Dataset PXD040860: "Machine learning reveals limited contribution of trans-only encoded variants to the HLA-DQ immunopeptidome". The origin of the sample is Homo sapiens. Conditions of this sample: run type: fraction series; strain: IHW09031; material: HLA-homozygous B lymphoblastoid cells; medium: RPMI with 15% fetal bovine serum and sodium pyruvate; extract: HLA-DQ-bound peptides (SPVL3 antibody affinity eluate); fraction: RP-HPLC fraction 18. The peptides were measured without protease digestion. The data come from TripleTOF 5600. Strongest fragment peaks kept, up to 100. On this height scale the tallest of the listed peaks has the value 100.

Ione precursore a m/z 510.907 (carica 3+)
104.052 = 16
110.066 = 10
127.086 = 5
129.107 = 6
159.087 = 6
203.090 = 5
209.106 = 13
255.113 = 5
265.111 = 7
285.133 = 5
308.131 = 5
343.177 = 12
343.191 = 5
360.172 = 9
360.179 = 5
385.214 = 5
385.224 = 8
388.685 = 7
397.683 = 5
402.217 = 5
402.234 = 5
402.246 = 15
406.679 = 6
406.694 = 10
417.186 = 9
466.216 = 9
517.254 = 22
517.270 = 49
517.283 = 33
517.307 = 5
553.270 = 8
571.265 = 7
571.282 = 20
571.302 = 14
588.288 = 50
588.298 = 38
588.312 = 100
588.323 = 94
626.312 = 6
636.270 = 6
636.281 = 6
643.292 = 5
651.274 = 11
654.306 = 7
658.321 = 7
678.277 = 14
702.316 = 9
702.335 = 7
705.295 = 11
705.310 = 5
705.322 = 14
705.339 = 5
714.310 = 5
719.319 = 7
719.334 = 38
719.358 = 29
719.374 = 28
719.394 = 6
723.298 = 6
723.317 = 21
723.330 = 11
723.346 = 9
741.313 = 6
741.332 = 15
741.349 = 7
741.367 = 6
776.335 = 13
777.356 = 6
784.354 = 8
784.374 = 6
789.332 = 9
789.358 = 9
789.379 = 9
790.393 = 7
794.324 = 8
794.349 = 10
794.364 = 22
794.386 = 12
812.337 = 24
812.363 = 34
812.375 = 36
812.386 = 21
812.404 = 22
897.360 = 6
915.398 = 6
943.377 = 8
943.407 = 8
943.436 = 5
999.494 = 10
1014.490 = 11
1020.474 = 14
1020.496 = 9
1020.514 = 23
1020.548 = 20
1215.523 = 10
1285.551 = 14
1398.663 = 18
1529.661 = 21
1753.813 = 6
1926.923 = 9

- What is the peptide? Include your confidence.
  WAHASTSAMADRIN [99%]

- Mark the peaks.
  y3 (402.246) | y4 (517.270) | y5 (588.312) | y6 (719.358) | y6²⁺ (360.179) | y7 (790.393) | b4 (466.216) | b5 (553.270) | b6 (654.306) | b7 (741.332) | b8 (812.363) | b8²⁺ (406.694) | b9 (943.407) | b12 (1285.551) | b12²⁺ (643.292) | b13 (1398.663) | y3-NH3 (385.224) | y5-NH3 (571.282) | y6-NH3 (702.316) | b6-H2O (636.281) | b7-H2O (723.317) | b8-H2O (794.364) | b8-H2O²⁺ (397.683) | a1 (159.087) | a6 (626.312) | a8 (784.374) | internal ADR (343.177) | imm. M (104.052)

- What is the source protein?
  Cathepsin Z (CTSZ, Q9UBR2), residues 93 to 106.

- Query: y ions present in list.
  y3, y4, y5, y6 and y7.

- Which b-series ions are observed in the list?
  b4, b5, b6, b7, b8, b9, b12 and b13.

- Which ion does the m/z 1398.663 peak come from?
  The peak at m/z 1398.663 is assigned to b13, which represents the first 13 residues (WAHASTSAMADRI), charge 1+.